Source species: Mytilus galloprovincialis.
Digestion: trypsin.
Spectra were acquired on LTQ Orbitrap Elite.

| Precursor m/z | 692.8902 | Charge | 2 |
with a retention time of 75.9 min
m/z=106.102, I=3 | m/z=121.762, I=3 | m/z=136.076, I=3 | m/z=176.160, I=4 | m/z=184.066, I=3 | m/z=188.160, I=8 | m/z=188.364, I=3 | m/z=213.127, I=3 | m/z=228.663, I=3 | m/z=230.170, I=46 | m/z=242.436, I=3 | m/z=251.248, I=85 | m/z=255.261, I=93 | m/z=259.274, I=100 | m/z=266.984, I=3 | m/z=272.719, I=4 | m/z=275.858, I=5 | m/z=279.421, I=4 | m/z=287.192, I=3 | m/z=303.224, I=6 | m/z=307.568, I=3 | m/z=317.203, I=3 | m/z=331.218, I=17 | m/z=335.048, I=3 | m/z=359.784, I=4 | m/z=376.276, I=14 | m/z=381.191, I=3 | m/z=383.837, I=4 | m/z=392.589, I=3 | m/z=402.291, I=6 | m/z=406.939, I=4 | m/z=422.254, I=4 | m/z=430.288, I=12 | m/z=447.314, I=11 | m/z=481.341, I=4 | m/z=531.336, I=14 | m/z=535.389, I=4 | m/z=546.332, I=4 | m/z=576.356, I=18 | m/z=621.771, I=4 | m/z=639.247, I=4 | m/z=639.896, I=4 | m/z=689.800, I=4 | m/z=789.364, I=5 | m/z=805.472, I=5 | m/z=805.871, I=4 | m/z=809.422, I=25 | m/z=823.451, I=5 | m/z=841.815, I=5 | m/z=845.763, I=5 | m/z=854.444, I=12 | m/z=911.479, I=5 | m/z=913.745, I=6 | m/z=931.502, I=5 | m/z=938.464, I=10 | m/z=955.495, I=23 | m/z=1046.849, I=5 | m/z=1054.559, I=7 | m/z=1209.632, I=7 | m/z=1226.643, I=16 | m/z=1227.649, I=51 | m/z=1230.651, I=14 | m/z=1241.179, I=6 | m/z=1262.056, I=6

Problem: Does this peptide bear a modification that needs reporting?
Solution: Yes, the peptide has a TMT 6/10/11-plex tag on the N-terminus and a TMT 6/10/11-plex tag on K8.

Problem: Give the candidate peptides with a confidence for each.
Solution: [TMT6plex]-TVTYDEAK[TMT6plex]
Confidence in the match: high, 99%

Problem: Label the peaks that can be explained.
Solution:
* 136.076 = imm(Y)
* 230.170 = tag ion
* 303.224 = a(1)
* 331.218 = b(1)
* 376.276 = y(1)
* 402.291 = a(2)
* 430.288 = b(2)
* 447.314 = y(2)
* 531.336 = b(3)
* 576.356 = y(3)
* 809.422 = b(5)
* 854.444 = y(5)
* 938.464 = b(6)
* 955.495 = y(6)
* 1054.559 = y(7)

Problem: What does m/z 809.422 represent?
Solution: For m/z 809.422, the assignment is b(5): the first 5 residues (TVTYD), charge 1+.

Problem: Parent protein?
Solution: KY-like immunoglobulin-like domain-containing protein (MGAL_10B000226, A0A8B6E6F7), residues 297 to 304 (shared; other genes: 1).